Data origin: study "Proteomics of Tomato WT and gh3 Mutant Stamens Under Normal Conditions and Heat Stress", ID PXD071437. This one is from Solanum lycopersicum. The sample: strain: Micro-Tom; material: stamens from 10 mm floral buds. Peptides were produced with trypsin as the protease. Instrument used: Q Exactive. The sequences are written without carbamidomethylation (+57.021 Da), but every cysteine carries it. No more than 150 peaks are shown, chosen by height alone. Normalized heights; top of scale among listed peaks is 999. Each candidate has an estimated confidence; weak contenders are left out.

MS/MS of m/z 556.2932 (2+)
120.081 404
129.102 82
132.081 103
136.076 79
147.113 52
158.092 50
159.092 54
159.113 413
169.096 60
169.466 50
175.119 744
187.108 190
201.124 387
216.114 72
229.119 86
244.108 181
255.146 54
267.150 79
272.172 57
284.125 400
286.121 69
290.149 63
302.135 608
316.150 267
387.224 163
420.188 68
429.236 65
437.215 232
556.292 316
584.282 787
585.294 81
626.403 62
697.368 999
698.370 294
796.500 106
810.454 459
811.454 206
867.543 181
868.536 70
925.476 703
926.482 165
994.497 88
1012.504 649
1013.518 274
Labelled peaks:
175.119  y1
290.149  y2
437.215  y3
584.282  y4
697.368  y5
810.454  y6
925.476  y7
1012.504  y8
187.108  b2
302.135  b3
158.092  y1-17
420.188  y3-17
994.497  y8-18
169.096  b2-18
284.125  b3-18
159.113  a2
556.292  precursor(2+)
201.124  int(DI-28)
229.119  int(DI)
316.150  int(SDI)
429.236  int(SDIL)
120.081  imm(F)
698.370  y5 isotope
811.454  y6 isotope
926.482  y7 isotope
Top hit: VSDILFFDR
Confidence: 99%
Mods: none
Calculated monoisotopic mass: 1110.5710 Da
Intensity explained: 82%
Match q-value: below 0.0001